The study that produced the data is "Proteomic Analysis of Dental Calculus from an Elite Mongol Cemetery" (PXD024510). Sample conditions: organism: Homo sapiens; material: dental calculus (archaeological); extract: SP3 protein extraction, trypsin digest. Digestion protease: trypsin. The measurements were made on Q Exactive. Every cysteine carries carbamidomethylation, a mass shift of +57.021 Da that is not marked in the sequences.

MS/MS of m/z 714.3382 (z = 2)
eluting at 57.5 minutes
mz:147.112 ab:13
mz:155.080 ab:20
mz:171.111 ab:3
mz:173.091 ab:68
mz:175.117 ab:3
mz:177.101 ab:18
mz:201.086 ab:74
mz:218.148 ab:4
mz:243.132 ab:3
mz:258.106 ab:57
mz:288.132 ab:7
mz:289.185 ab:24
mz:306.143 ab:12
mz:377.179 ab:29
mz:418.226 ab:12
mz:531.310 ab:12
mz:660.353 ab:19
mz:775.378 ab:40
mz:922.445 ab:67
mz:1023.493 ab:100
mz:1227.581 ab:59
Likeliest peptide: AEGFTFDELEAAK (0.99)
Calculated monoisotopic mass: 1426.6616 Da; Precursor mass error: +0.2 ppm; Bonds covered: 11 of 12; Precursor neutral mass: 1426.662 Da
What each peak is:
mz:147.112 ab:13 [y(1)]
mz:155.080 ab:20 [?]
mz:171.111 ab:3 [?]
mz:173.091 ab:68 [a(2)]
mz:175.117 ab:3 [?]
mz:177.101 ab:18 [?]
mz:201.086 ab:74 [b(2)]
mz:218.148 ab:4 [y(2)]
mz:243.132 ab:3 [internal EL]
mz:258.106 ab:57 [b(3)]
mz:288.132 ab:7 [internal GFT-H2O]
mz:289.185 ab:24 [y(3)]
mz:306.143 ab:12 [internal GFT]
mz:377.179 ab:29 [?]
mz:418.226 ab:12 [y(4)]
mz:531.310 ab:12 [y(5)]
mz:660.353 ab:19 [y(6)]
mz:775.378 ab:40 [y(7)]
mz:922.445 ab:67 [y(8)]
mz:1023.493 ab:100 [y(9)]
mz:1227.581 ab:59 [y(11)]